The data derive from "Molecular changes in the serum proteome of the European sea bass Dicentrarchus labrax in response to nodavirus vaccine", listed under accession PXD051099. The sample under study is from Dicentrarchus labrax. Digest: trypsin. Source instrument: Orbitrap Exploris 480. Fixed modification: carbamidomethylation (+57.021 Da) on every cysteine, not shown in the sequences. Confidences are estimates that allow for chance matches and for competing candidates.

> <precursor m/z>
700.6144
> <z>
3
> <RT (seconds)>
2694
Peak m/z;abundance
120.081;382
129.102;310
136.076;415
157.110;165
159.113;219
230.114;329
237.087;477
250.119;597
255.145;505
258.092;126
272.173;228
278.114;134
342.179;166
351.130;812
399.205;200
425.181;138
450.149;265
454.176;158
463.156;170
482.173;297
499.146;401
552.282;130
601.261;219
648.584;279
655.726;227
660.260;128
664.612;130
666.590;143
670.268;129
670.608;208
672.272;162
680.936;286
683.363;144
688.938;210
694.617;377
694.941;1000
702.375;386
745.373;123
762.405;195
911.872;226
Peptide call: NYFMGCADFGHGGGYRPR plus a calcium ion in place of two protons (+37.947 Da), site not determined, weak
Observed mass: 2098.821 Da
Peak identities:
120.081,imm F
136.076,imm Y
157.110,y1-H2O
250.119,a2
255.145,y2-NH3
272.173,y2
278.114,b2
425.181,b3
552.282,y10 2+
694.617,parent-H2O 3+
694.941,parent-NH3 3+
745.373,y7-NH3
762.405,y7
911.872,y16 2+